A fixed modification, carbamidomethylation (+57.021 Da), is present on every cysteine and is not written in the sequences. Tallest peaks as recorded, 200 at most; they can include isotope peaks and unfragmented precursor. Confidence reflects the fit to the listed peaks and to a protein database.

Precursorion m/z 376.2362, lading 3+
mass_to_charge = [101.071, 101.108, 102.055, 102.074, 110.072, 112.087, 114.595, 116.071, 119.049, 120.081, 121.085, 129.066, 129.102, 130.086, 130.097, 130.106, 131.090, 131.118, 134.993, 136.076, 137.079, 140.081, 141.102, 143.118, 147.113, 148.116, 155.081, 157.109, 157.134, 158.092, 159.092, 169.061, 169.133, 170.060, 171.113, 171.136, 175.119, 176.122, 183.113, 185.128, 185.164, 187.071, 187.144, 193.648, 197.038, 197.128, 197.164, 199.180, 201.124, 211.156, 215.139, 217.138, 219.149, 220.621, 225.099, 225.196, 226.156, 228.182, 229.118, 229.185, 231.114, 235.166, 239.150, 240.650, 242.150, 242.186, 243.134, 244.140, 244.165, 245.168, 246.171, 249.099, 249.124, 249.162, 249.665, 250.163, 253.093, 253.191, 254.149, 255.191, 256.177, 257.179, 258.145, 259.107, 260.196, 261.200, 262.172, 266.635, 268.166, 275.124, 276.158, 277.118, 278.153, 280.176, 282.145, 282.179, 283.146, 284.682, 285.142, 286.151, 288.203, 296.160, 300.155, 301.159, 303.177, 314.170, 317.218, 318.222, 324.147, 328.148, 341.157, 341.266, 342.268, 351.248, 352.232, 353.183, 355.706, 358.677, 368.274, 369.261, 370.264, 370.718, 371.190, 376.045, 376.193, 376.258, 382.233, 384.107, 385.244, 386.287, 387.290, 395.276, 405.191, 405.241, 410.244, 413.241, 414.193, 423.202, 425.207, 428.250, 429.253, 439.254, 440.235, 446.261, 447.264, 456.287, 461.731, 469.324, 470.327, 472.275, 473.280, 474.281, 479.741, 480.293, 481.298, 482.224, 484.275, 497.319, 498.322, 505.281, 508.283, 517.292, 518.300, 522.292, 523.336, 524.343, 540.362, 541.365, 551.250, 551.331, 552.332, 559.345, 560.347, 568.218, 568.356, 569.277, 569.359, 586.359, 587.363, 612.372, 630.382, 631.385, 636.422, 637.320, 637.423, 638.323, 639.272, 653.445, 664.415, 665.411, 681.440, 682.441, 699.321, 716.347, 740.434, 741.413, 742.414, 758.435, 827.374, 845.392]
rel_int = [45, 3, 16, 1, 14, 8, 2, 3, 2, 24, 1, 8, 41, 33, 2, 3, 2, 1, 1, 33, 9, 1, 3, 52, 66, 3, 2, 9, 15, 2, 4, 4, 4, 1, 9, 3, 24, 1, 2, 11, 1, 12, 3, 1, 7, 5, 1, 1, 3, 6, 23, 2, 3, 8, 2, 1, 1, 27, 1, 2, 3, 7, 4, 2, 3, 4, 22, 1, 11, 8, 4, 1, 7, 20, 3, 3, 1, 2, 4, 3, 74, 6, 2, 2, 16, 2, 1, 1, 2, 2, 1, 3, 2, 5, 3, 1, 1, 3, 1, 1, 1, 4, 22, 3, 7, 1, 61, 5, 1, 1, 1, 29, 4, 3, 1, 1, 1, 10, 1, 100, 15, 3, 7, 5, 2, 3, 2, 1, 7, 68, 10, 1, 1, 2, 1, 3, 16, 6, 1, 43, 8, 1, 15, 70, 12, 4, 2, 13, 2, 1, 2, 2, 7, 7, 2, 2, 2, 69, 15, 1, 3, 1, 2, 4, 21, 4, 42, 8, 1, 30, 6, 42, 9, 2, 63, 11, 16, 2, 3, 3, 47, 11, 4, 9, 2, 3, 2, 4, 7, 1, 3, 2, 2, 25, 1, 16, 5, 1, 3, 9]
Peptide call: RVLQALEGLK, confident
Modifications: none | Precursor mass error: -0.2 ppm | Share of listed intensity explained: 71% | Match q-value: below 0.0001 | Organism: Homo sapiens | Residues whose order the peaks leave open: R1-V2
Matched peaks: 101.071 is Q immonium; 101.108 is K immonium; 102.055 is E immonium; 102.074 is Q immonium isotope; 112.087 is R-NH3 immonium; 120.081 is b2-NH3++; 129.102 is y1-H2O+; 130.086 is y1-NH3+; 130.106 is y1-H2O+ isotope; 131.090 is y1-NH3+ isotope; 143.118 is int. GL-CO; 147.113 is y1+; 148.116 is y1+ isotope; 157.134 is int. AL-CO; 169.061 is int. EG-H2O; 171.113 is int. GL; 185.128 is int. AL; 187.071 is int. EG; 215.139 is int. LE-CO; 228.182 is a2+; 229.185 is a2+ isotope; 239.150 is b2-NH3+; 240.650 is b4-NH3++; 242.150 is int. LQ; 242.186 is y2-H2O+; 243.134 is int. LE; 244.140 is int. LE isotope; 249.162 is b4++; 249.665 is b4++ isotope; 256.177 is b2+; 257.179 is b2+ isotope; 260.196 is y2+; 261.200 is y2+ isotope; 280.176 is y5++; 282.145 is int. LEG-H2O; 283.146 is int. LEG-H2O isotope; 284.682 is b5++; 296.160 is int. ALE-H2O; 300.155 is int. LEG; 301.159 is int. LEG isotope; 314.170 is int. ALE; 317.218 is y3+; 318.222 is y3+ isotope; 341.266 is a3+; 342.268 is a3+ isotope; 351.248 is b3-H2O+; 352.232 is b3-NH3+; 369.261 is b3+; 370.264 is b3+ isotope; 370.718 is y7-H2O++; 371.190 is int. ALEG; 413.241 is int. LEGL; 428.250 is y4-H2O+; 429.253 is y4-H2O+ isotope; 446.261 is y4+; 447.264 is y4+ isotope; 469.324 is a4+; 470.327 is a4+ isotope; 480.293 is b4-NH3+; 481.298 is b4-NH3+ isotope; 497.319 is b4+; 498.322 is b4+ isotope; 540.362 is a5+; 541.365 is a5+ isotope; 551.331 is b5-NH3+; 552.332 is b5-NH3+ isotope; 559.345 is y5+; 560.347 is y5+ isotope; 568.356 is b5+; 569.359 is b5+ isotope; 612.372 is y6-H2O+; 630.382 is y6+; 631.385 is y6+ isotope; 653.445 is a6+; 664.415 is b6-NH3+; 681.440 is b6+; 682.441 is b6+ isotope; 740.434 is y7-H2O+; 741.413 is y7-NH3+; 742.414 is y7-NH3+ isotope; 758.435 is y7+

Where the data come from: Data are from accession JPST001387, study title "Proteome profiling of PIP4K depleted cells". Sample origin: Homo sapiens. Experimental condition: strain: U2OS; material: cells. Proteolysis was carried out with trypsin. These spectra were measured on Q Exactive.